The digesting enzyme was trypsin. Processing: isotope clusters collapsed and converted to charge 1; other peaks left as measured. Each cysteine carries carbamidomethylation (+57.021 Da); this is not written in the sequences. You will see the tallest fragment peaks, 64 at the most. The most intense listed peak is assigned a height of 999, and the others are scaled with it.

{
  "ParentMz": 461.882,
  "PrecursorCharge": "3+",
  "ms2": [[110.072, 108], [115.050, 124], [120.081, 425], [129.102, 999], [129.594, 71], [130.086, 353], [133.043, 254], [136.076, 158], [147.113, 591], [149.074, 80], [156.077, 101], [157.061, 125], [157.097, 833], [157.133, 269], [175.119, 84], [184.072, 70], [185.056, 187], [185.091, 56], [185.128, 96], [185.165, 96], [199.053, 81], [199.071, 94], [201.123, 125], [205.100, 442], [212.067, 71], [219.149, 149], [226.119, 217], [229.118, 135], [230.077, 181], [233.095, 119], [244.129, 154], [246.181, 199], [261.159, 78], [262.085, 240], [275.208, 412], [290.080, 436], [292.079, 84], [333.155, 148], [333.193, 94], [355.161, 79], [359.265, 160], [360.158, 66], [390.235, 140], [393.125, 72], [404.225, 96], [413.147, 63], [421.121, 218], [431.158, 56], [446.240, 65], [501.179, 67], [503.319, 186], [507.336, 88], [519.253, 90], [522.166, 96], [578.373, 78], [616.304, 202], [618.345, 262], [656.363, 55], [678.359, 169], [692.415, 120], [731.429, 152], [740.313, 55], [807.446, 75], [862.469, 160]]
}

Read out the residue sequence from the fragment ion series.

Precursor m/z 461.882, charge 3+, neutral mass 1382.624 Da.

We read the y series from the C-terminus, starting from water plus a proton (19.018):
y1 147.113: +128.095 = K
y2 275.208: +128.095 = K
y3 390.235: +115.027 = D
y4 503.319: +113.084 = L/I
y5 618.345: +115.026 = D
y6 731.429: +113.084 = L/I
y7 862.469: +131.040 = M
MH+ - last y ion: 521.16 = a gap that this step does not resolve

From the N-terminus, the b series, with one proton (1.007) as its origin:
b2 233.095: +232.088 = a gap, perhaps M + T
b3 393.125: +160.030 = C(+57.02)
b4 522.166: +129.041 = E

From these steps alone: [gap 232.088]CEMLDLDKK. Read L as L or I.

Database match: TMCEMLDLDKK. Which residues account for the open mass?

232.088 = TM (calculated 232.088)
The whole peptide comes to 1382.624 Da, against 1382.624 measured.

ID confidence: 99%
Annotated peaks: y1-H2O = 129.102 | y2-NH3++ = 129.594 | y1-NH3 = 130.086 | imm C(cam) = 133.043 | y1 = 147.113 | a2 = 205.100 | b2 = 233.095 | y2 = 275.208 | internal MLD = 360.158 | y3 = 390.235 | b3 = 393.125 | internal MCE = 421.121 | y4 = 503.319 | b4 = 522.166 | y5 = 618.345 | y6 = 731.429 | y7 = 862.469